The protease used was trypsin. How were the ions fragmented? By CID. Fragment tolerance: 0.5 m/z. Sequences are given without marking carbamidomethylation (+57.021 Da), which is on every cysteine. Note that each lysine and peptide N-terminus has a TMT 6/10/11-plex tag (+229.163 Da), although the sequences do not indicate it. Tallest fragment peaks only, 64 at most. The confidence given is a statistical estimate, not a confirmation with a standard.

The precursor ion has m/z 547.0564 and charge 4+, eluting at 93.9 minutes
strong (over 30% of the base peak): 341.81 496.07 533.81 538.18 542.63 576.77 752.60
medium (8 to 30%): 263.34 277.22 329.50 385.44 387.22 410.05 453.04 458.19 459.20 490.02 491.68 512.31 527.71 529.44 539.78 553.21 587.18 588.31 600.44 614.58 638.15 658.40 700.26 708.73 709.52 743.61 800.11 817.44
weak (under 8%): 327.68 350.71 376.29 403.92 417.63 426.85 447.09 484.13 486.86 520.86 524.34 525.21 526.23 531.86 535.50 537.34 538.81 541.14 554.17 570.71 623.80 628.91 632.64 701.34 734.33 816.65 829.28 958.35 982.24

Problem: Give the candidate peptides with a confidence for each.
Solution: WHESTKEELEALVR - 99%

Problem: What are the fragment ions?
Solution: 277.22 b2 2+; 341.81 b3 2+; 350.71 y6 2+; 385.44 b4 2+; 387.22 y3; 453.04 b7 3+; 458.19 y4; 459.20 y4 M+1; 496.07 b8 3+; 533.81 b9 3+; 542.63 precursor-H2O 4+; 553.21 b2; 554.17 b2 M+1; 576.77 b10 3+; 587.18 y5; 588.31 y5 M+1; 600.44 b11 3+; 614.58 b6 2+; 638.15 b12 3+; 658.40 y9 2+; 700.26 y6; 701.34 y6 M+1; 708.73 y10 2+; 743.61 b8 2+ or y11-H2O 2+; 752.60 y11 2+; 800.11 b9 2+; 817.44 y12 2+; 829.28 y7; 958.35 y8

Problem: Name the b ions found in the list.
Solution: b2, b3, b4, b6, b7, b8, b9, b10, b11 and b12.

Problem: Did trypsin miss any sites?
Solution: Yes: after K6 (1 in all).

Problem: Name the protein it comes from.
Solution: Dihydropyrimidinase-related protein 4 (Dpysl4, O35098), residues 144 to 157.